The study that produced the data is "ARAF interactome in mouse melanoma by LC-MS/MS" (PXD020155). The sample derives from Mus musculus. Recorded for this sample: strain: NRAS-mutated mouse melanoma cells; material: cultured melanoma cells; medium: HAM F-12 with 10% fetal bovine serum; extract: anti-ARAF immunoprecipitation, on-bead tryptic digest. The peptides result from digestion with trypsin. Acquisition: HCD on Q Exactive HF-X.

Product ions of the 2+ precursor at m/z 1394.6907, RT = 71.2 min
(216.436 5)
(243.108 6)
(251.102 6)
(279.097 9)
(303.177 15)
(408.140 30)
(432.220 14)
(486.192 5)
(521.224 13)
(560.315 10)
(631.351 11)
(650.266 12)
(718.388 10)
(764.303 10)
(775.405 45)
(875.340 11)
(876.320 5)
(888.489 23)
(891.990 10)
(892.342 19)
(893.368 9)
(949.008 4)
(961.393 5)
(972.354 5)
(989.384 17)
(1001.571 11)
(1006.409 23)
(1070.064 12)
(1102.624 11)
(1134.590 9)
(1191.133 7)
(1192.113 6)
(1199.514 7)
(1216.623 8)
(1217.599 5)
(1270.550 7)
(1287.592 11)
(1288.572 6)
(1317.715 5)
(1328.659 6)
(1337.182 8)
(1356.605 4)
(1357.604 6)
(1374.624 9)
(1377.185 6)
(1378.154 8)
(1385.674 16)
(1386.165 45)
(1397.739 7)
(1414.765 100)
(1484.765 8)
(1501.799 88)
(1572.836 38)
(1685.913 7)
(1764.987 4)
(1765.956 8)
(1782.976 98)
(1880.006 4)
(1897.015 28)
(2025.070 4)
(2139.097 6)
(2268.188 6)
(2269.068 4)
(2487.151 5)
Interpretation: DYEIENQNPLASPTNTLLGSAKEQR (secure)
PTMs: none
Elemental formula: C118H190N34O44
Calculated mass: 2787.3675 Da
Precursor mass error: -0.2 ppm
Matched intensity: 89%
Cleavages seen: 22 of 24
From protein: FMR1-interacting protein NUFIP2 (Nufip2, Q5F2E7)
Protein's organism: Mus musculus
Precursor neutral mass: 2787.367 Da
Order taken from the database: T14-N15, Q24-R25
Ion assignments: y13+ = 1414.765, y17+ = 1782.976, y14+ = 1501.799, prec-NH3++ = 1386.165, y7+ = 775.405, y15+ = 1572.836, b3+ = 408.140, y18+ = 1897.015, b8+ = 1006.409, y8+ = 888.489, b8-NH3+ = 989.384, prec-H2O++ = 1385.674, y2+ = 303.177, y3+ = 432.220, b4+ = 521.224, y20++ = 1070.064, b5+ = 650.266, y9+ = 1001.571, y10+ = 1102.624, b7-NH3+ = 875.340, b11+ = 1287.592, y5+ = 631.351, y4+ = 560.315, y17++ = 891.990, y6+ = 718.388, b6+ = 764.303, b2+ = 279.097, y21++ = 1134.590, b12+ = 1374.624, y24++ = 1337.182, y17-NH3+ = 1765.956, y14-NH3+ = 1484.765, y16+ = 1685.913, y13-NH3+ = 1397.739, y22++ = 1191.133, b10-NH3+ = 1199.514, b11-NH3+ = 1270.550, b12-NH3+ = 1357.604, y20+ = 2139.097, a2+ = 251.102, y21+ = 2268.188, y24-NH3++ = 1328.659, int(NQ) = 243.108, int(ENQN) = 486.192, y12+ = 1317.715, y18++ = 949.008, y18-NH3+ = 1880.006, y19+ = 2025.070, b12-H2O+ = 1356.605